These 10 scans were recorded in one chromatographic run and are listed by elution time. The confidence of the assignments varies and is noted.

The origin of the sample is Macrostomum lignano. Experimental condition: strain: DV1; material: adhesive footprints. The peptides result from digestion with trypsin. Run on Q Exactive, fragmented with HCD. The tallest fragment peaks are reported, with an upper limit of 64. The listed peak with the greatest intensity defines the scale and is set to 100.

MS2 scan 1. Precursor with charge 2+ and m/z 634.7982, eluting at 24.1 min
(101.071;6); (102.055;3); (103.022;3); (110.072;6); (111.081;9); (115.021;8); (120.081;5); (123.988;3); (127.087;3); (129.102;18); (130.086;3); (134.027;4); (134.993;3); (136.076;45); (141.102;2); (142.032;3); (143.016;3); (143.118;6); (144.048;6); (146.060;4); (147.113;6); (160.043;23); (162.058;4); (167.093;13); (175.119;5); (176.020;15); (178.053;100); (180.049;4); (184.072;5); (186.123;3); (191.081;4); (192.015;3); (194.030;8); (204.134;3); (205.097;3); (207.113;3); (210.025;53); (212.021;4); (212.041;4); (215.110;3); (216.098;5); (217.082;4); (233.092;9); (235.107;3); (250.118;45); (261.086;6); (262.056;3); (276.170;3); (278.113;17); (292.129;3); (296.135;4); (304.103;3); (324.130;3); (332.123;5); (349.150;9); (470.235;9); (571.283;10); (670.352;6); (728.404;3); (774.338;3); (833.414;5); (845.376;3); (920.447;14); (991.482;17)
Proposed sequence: NYASYVTH[+57.0215]EK (favoured); alternatively NYASYVTHE[+57.0215]K (outside chance)
Neutral mass: 1267.582 Da
Fragment assignments under the best match:
- y1, 147.11
- y3, 470.24
- y4, 571.28
- y5, 670.35
- y6, 833.41
- y7, 920.45
- y8, 991.48
- b2, 278.11
- b3, 349.15
- y1-18, 129.10
- y1-17, 130.09
- b2-17, 261.09
- b3-17, 332.12
- a2, 250.12
- imm(E), 102.06
- imm(H), 110.07
- imm(Y), 136.08

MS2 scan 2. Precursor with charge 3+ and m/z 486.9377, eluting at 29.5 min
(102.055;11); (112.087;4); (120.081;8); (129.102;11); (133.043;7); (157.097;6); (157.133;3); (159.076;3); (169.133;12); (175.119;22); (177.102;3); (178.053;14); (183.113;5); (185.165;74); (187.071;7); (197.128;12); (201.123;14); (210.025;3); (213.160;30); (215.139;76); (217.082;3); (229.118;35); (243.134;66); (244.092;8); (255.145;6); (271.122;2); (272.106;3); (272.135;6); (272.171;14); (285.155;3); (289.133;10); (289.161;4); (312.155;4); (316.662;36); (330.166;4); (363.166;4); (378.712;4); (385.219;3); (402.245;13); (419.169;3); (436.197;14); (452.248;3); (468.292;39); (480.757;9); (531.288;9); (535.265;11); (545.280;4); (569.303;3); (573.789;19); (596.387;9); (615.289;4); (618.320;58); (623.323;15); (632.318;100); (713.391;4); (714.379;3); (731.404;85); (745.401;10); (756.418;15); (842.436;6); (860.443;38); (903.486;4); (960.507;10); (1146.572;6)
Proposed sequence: VLVGEGFC[+57.0215]KPVPR with an M+1 precursor (secure)
PTMs: carbamidomethylation on C8 | Molecular formula: C66H108N18O17S | Neutral mass: 1457.791 Da (M+1 peak)
Fragment assignments:
- y1, 175.12
- y2, 272.17
- y4, 468.29
- y5, 596.39
- y6, 756.42
- y6^2+, 378.71
- y7, 903.49
- y7^2+, 452.25
- y8, 960.51
- y8^2+, 480.76
- y9^2+, 545.28
- y10, 1146.57
- y10^2+, 573.79
- y11^2+, 623.32
- b2, 213.16
- y2-17, 255.15
- a2, 185.17
- internal GEG, 244.09
- imm(E), 102.06
- imm(R-17), 112.09
- imm(F), 120.08
- imm(C(cam)), 133.04

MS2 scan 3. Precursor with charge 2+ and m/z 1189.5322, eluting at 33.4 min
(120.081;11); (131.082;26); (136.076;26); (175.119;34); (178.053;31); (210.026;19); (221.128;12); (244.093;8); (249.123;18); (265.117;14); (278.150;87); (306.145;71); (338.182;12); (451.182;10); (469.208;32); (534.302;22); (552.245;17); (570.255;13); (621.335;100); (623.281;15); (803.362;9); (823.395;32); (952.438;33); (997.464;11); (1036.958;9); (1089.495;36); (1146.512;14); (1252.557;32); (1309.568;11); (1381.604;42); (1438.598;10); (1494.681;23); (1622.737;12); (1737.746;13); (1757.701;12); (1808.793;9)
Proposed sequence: [+57.0215]-TFYTADQIEYHESDSPVYR (favoured)
Neutral mass: 2377.050 Da
Fragment assignments:
- y1, 175.12
- y2, 338.18
- y4, 534.30
- y5, 621.34
- y7, 823.40
- y8, 952.44
- y9, 1089.50
- y10, 1252.56
- y11, 1381.60
- y12, 1494.68
- y13, 1622.74
- y15, 1808.79
- y17^2+, 1036.96
- b2, 306.15
- b3, 469.21
- b4, 570.26
- b8, 997.46
- y13-17^2+, 803.36
- b4-18, 552.25
- b5-18, 623.28
- a1, 131.08
- a2, 278.15
- internal DQ, 244.09
- internal YT, 265.12
- internal YTAD, 451.18
- imm(F), 120.08
- imm(Y), 136.08

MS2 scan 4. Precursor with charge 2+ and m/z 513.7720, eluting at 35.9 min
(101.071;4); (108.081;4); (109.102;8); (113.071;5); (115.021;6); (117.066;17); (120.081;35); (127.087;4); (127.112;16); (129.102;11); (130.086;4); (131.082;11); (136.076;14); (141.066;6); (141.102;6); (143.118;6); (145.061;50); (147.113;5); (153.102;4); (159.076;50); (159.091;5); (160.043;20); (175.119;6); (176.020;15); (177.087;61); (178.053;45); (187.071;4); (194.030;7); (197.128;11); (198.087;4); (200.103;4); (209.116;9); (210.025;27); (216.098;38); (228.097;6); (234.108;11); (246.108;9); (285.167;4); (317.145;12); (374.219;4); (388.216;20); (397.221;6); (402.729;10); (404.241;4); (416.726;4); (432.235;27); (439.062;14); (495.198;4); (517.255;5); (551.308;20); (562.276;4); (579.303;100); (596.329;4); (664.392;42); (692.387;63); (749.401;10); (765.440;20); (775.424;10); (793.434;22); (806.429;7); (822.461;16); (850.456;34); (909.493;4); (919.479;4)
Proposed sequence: [+57.0215]-RAFFLTGSA (favoured)
Neutral mass: 1025.529 Da
Fragment assignments:
- y2, 177.09
- y3, 234.11
- b2, 285.17
- b3, 432.24
- b4, 579.30
- b5, 692.39
- b6, 793.43
- b6^2+, 397.22
- b7, 850.46
- y2-18, 159.08
- y3-18, 216.10
- y4-18, 317.15
- b4-17, 562.28
- b6-18, 775.42
- b6-18^2+, 388.22
- b7-18^2+, 416.73
- b8-18, 919.48
- a3, 404.24
- a4, 551.31
- a5, 664.39
- a6, 765.44
- a7, 822.46
- internal GS-28, 117.07
- internal GS, 145.06
- internal TGS-18, 228.10
- internal TGS, 246.11
- imm(F), 120.08

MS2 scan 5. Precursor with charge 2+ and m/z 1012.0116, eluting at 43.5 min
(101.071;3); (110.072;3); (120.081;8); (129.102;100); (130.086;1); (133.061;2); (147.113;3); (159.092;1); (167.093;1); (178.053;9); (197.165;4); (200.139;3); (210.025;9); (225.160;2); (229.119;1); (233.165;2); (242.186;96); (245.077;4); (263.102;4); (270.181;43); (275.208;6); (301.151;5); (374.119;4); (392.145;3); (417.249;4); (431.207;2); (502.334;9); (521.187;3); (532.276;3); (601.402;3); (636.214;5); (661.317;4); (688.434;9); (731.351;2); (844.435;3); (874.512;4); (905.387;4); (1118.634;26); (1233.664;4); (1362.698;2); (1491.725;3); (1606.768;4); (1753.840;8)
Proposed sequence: [+57.0215]-VLFDEEDPFWSVNIKK (favoured)
Neutral mass: 2022.009 Da
Fragment assignments:
- y1, 147.11
- y2, 275.21
- y4, 502.33
- y5, 601.40
- y6, 688.43
- y7, 874.51
- y9, 1118.63
- y10, 1233.66
- y11, 1362.70
- y13, 1606.77
- y14, 1753.84
- b2, 270.18
- b3, 417.25
- b4, 532.28
- b5, 661.32
- b7, 905.39
- y1-17, 130.09
- a1, 129.10
- a2, 242.19
- internal DE, 245.08
- internal FD, 263.10
- internal SVN, 301.15
- internal DEE, 374.12
- internal FDE, 392.15
- internal PFW, 431.21
- internal FDEE, 521.19
- internal PFWSVN, 731.35
- imm(F), 120.08
- imm(W), 159.09

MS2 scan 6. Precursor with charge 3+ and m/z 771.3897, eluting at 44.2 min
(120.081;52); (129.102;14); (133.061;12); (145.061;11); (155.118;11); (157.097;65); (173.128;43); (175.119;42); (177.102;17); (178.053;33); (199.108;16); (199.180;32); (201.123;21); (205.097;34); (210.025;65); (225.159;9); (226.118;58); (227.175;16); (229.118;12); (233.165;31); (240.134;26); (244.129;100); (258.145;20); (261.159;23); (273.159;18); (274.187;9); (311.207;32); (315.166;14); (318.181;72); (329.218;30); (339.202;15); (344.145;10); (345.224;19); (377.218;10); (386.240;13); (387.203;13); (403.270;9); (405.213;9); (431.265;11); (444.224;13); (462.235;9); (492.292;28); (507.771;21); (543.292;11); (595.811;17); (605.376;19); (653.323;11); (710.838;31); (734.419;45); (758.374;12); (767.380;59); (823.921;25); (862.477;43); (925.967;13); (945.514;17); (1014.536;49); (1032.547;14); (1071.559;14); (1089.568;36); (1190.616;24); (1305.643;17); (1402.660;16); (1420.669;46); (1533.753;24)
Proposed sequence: no reliable match
Neutral mass: 2311.147 Da

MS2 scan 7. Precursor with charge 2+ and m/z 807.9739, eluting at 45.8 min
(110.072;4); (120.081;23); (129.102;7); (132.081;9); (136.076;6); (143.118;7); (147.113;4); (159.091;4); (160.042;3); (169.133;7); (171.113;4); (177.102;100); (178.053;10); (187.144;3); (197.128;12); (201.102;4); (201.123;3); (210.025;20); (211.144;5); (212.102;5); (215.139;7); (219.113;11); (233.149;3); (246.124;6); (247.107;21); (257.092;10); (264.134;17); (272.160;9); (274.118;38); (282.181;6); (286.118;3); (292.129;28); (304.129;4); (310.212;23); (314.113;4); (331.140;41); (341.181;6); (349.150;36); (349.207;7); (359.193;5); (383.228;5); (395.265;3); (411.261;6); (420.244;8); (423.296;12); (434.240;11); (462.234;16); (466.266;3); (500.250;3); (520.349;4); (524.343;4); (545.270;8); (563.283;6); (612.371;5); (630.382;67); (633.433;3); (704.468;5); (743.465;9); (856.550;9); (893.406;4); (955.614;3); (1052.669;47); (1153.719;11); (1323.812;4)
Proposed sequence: [+57.0215]-FSGLTPVLLPIATTK (favoured)
Neutral mass: 1613.933 Da
Fragment assignments:
- y1, 147.11
- y3, 349.21
- y4, 420.24
- y6, 630.38
- y7, 743.47
- y8, 856.55
- y9, 955.61
- y10, 1052.67
- y11, 1153.72
- y13, 1323.81
- b2, 292.13
- b3, 349.15
- b4, 462.23
- b5, 563.28
- y1-18, 129.10
- y6-18, 612.37
- b2-18, 274.12
- b3-18, 331.14
- b5-18, 545.27
- a1, 177.10
- a2, 264.13
- a4, 434.24
- internal GL-28, 143.12
- internal PV-28, 169.13
- internal GL, 171.11
- internal LT-28, 187.14
- internal PV, 197.13
- internal LP, 211.14
- internal LT, 215.14
- internal GLT, 272.16
- internal PIA, 282.18
- internal PVL, 310.21
- internal SGLT, 359.19
- internal PIAT, 383.23
- internal LPIA, 395.27
- internal LTPV, 411.26
- internal PVLL, 423.30
- internal PVLLP, 520.35
- internal PVLLPI, 633.43
- imm(F), 120.08

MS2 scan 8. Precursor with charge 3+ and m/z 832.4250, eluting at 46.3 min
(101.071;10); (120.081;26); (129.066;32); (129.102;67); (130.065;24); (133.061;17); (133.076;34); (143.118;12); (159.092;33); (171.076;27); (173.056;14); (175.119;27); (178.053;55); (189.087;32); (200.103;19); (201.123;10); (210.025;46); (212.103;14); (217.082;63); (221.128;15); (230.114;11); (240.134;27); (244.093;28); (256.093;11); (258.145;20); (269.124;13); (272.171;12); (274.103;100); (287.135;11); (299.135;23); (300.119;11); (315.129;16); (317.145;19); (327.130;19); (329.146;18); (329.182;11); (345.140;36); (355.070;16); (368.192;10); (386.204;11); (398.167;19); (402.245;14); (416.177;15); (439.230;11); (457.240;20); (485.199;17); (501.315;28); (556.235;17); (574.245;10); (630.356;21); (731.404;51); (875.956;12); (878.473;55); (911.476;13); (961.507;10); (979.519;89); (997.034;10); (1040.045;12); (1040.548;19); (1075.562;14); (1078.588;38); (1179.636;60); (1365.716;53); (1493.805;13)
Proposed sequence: TDGAASAVAGAEKWTVTFTEVNLR with an M+1 precursor (secure)
PTMs: none | Molecular formula: C109H172N30O37 | Neutral mass: 2494.253 Da (M+1 peak)
Fragment assignments:
- y1, 175.12
- y3, 402.25
- y4, 501.32
- y5, 630.36
- y6, 731.40
- y7, 878.47
- y8, 979.52
- y9, 1078.59
- y10, 1179.64
- y11, 1365.72
- y12, 1493.81
- y15^2+, 875.96
- y16^2+, 911.48
- y19^2+, 1040.05
- y20^2+, 1075.56
- b2, 217.08
- b3, 274.10
- b4, 345.14
- b5, 416.18
- b7, 574.25
- y8-18, 961.51
- b3-18, 256.09
- b4-18, 327.13
- b5-18, 398.17
- b6-18, 485.20
- b7-18, 556.24
- a2, 189.09
- a4, 317.15
- internal GA-28, 101.07
- internal GA, 129.07
- internal DG, 173.06
- internal GAA, 200.10
- internal TV, 201.12
- internal AAS-18, 212.10
- internal AAS, 230.11
- internal EK-18, 240.13
- internal DGA, 244.09
- internal EK, 258.15
- internal GAAS, 287.14
- internal DGAA, 315.13
- internal AGAE, 329.15
- internal AEK, 329.18
- internal GAEK, 386.20
- imm(F), 120.08
- imm(W), 159.09
- y19^2+ iso1, 1040.55

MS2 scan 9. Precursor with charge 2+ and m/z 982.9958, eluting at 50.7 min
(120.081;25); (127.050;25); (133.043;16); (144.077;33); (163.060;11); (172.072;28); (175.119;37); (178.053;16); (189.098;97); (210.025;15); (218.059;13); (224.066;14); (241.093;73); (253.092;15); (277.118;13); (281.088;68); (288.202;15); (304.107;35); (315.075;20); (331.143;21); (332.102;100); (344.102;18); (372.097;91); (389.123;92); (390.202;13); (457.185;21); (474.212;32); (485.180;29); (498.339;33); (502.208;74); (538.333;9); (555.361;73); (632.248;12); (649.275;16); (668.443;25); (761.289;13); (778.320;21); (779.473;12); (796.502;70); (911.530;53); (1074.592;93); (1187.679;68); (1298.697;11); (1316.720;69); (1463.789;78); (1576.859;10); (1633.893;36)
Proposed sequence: [+57.0215]-NC[+57.0215]GLFELYDQLGPIIR (uncertain)
Neutral mass: 1963.977 Da
Fragment assignments:
- y1, 175.12
- y2, 288.20
- y4, 498.34
- y5, 555.36
- y6, 668.44
- y7, 796.50
- y8, 911.53
- y9, 1074.59
- y10, 1187.68
- y11, 1316.72
- y12, 1463.79
- y13, 1576.86
- y14, 1633.89
- b1, 172.07
- b2, 332.10
- b3, 389.12
- b4, 502.21
- b5, 649.28
- b6, 778.32
- y5-17, 538.33
- y7-17, 779.47
- b2-17, 315.08
- b3-17, 372.10
- b4-17, 485.18
- b5-17, 632.25
- b6-17, 761.29
- a1, 144.08
- a2, 304.11
- a4, 474.21
- internal C[+57.0215]G, 218.06
- internal FE, 277.12
- internal C[+57.0215]GL, 331.14
- internal LFE, 390.20
- imm(F), 120.08
- imm(C(cam)), 133.04

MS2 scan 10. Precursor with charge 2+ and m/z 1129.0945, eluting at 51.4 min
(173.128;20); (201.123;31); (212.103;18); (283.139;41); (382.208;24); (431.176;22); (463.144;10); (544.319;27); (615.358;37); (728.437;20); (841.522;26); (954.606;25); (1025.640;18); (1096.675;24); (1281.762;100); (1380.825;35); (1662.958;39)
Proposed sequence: SIDDYPNAVGQAALLIAGLQAR with an M+1 precursor (uncertain); alternatively SIDDYPN[+0.9840]AVGQAALLIAGLQAR (outside chance)
Neutral mass: 2256.174 Da (M+1 peak)
Fragment assignments under the best match:
- y5, 544.32
- y6, 615.36
- y7, 728.44
- y8, 841.52
- y9, 954.61
- y10, 1025.64
- y11, 1096.68
- y13, 1281.76
- y14, 1380.83
- y17, 1662.96
- b2, 201.12
- b4, 431.18
- a2, 173.13
- internal PN, 212.10
- internal PNA, 283.14
- internal PNAV, 382.21